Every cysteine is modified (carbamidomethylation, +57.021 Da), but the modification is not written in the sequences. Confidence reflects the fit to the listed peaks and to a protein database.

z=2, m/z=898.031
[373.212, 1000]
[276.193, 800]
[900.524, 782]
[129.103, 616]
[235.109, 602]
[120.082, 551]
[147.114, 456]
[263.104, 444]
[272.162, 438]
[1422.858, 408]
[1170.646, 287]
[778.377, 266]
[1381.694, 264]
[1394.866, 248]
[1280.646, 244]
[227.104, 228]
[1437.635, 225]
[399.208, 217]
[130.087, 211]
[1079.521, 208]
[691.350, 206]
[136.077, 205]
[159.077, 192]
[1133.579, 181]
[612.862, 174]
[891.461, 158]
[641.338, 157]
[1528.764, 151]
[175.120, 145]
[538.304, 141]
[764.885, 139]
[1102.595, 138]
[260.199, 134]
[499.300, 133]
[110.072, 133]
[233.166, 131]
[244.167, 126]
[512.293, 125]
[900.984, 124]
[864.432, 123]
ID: ISLRPGPLYINVVPEK
P(correct): 0.90
Close rivals: none
PTMs: none
Chemical formula: C84H139N21O22
Theoretical neutral mass: 1794.0404 Da
Intensity explained: 30%
Bond coverage: 4 of 15
Protein: ATP-dependent RNA helicase HAS1 (HAS1, Q5AK59)
Organism: Candida albicans
Observed mass: 1794.047 Da
Order not shown by the fragments: I1-Y9, I10-N11, P14-E15
Fragment ions: y1-H2O 129.103; y1-NH3 130.087; imm Y 136.077; y1 147.114; y3 373.212; b9²⁺ 499.300; b11²⁺ 612.862; a13 1394.866; b13 1422.858

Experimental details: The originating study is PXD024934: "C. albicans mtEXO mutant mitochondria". Species of origin: Candida albicans. Sample conditions: material: isolated mitochondria; extract: FASP trypsin digest. The proteins underwent trypsin digestion. How were the spectra acquired? On LTQ Orbitrap Elite, using HCD.